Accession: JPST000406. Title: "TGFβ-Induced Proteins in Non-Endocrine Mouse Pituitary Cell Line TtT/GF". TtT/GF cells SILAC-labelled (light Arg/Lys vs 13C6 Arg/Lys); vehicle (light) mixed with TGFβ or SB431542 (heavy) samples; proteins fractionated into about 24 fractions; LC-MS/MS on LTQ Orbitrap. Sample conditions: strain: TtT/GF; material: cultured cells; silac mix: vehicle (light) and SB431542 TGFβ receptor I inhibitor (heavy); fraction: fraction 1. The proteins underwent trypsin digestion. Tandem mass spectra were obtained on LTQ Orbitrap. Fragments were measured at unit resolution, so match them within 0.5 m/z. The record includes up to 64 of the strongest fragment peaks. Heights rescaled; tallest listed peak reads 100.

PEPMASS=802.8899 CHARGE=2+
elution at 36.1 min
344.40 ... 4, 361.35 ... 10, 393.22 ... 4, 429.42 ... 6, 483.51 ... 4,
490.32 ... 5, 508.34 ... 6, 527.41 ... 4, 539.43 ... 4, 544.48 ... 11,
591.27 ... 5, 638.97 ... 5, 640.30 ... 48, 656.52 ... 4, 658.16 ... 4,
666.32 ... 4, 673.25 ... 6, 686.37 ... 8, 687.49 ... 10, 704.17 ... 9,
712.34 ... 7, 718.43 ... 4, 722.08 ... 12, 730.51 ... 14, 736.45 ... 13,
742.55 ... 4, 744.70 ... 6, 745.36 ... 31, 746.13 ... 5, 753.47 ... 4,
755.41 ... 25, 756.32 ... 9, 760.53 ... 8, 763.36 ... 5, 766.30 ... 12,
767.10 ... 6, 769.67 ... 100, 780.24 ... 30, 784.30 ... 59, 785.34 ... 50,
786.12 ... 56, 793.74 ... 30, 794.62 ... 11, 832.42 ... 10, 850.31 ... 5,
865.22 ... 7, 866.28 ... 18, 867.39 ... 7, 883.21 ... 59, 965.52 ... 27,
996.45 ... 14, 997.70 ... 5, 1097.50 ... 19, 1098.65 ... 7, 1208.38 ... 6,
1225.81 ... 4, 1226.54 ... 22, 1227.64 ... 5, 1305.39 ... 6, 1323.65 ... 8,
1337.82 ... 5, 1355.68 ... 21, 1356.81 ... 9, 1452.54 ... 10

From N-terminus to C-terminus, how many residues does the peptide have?
It has 13 residues.

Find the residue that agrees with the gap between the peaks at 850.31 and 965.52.
It works out to 115.21, which fits aspartate (D) (residue mass 115.03).

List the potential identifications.
1. DK[Label:13C(6)]EETIQDTQEEK[Label:13C(6)]	99%

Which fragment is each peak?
[(883.21, "y7"), (640.30, "y5"), (745.36, "y12^2"), (793.74, "parent-H2O^2"), (965.52, "b8"), (755.41, "y6"), (1226.54, "y10"), (1355.68, "y11"), (1097.50, "y9"), (866.28, "y7-NH3"), (996.45, "y8"), (736.45, "y12-H2O^2"), (722.08, "b6"), (1452.54, "b12"), (832.42, "b7-H2O"), (756.32, "y6 M+1"), (1356.81, "y11 M+1"), (704.17, "b6-H2O"), (1323.65, "b11"), (867.39, "y7-NH3 M+1"), (1098.65, "y9 M+1"), (865.22, "y7-H2O"), (508.34, "b4"), (591.27, "b5-H2O"), (1227.64, "y10 M+1"), (850.31, "b7"), (539.43, "y4"), (393.22, "y3-H2O")]

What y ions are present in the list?
y4, y5, y6, y7, y8, y9, y10, y11 and y12.